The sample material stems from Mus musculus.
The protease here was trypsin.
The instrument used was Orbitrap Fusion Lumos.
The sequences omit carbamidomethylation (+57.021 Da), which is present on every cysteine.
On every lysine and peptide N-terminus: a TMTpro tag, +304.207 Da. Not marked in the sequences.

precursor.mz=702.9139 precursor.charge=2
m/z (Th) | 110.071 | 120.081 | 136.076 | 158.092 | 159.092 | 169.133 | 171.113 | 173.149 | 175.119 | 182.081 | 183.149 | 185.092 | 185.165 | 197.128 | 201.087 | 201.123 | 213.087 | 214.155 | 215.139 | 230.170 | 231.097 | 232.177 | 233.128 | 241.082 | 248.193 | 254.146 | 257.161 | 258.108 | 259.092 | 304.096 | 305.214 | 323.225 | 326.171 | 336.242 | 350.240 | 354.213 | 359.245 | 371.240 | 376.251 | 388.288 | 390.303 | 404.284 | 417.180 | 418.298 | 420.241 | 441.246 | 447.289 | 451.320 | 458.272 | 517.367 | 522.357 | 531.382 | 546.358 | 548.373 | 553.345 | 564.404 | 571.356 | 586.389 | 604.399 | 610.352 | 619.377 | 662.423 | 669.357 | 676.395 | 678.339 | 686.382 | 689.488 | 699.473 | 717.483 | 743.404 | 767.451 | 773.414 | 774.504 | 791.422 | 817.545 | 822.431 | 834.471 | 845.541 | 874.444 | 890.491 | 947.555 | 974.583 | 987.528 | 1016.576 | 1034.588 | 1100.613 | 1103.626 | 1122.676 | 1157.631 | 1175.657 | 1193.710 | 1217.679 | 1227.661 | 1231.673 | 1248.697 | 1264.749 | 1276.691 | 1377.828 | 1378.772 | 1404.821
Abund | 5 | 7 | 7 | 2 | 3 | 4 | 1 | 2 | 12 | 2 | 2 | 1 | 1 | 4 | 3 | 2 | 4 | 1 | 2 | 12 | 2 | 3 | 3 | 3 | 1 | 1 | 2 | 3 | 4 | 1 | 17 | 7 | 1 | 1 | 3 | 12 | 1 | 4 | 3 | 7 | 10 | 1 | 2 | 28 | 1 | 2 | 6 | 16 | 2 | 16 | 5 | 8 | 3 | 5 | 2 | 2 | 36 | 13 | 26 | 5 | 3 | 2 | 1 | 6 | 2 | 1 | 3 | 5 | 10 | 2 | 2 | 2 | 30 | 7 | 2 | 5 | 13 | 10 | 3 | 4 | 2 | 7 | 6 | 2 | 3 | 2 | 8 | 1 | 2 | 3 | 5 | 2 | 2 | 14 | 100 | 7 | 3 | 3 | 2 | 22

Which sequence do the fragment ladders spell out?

Given a precursor m/z of 702.9139 and a charge of 2+, the neutral mass equals 1403.813 Da.

y ions in order from the C-terminus, measured from water plus a proton (19.018):
y1 175.119: +156.101 = R
y3 371.240: +196.121 = a gap that fits P + V (order open)
y4 458.272: +87.032 = S
y5 571.356: +113.084 = L/I
y6 686.382: +115.026 = D
y7 743.404: +57.022 = G
y8 874.444: +131.040 = M
y9 987.528: +113.084 = L/I
What remains between the final y ion and the whole peptide (MH+)? 417.29 = L/I with the terminal +304.21

b series, reading in from the N-terminus, initial value a proton (1.007):
b1 418.298: +417.291 = L/I with the terminal +304.21
b2 531.382: +113.084 = L/I
b3 662.423: +131.041 = M
b5 834.471: +172.048 = a gap that fits D + G (order open)
b6 947.555: +113.084 = L/I
b7 1034.588: +87.033 = S
Delta (MH+ - H2O - last b): 352.22 = a gap that this step does not resolve

Partial sequence: LLMGDLS<gap 196.121>R. Each L may be isoleucine.

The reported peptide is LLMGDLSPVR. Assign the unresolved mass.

PV accounts for the 196.121 gap (calc. 196.121).
The peptide's calculated mass is 1403.813 Da.

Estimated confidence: 99%
Peak labels:
  158.092 y1-NH3
  175.119 y1
  257.161 y2-NH3
  304.096 MGD internal
  305.214 intact tag
  354.213 y3-NH3
  371.240 y3
  390.303 a1
  417.180 LMGD internal
  418.298 b1
  441.246 y4-NH3
  458.272 y4
  531.382 b2
  553.345 y5-H2O
  571.356 y5
  662.423 b3
  669.357 y6-NH3
  686.382 y6
  743.404 y7
  834.471 b5
  874.444 y8
  947.555 b6
  987.528 y9
  1016.576 b7-H2O
  1034.588 b7
  1404.821 precursor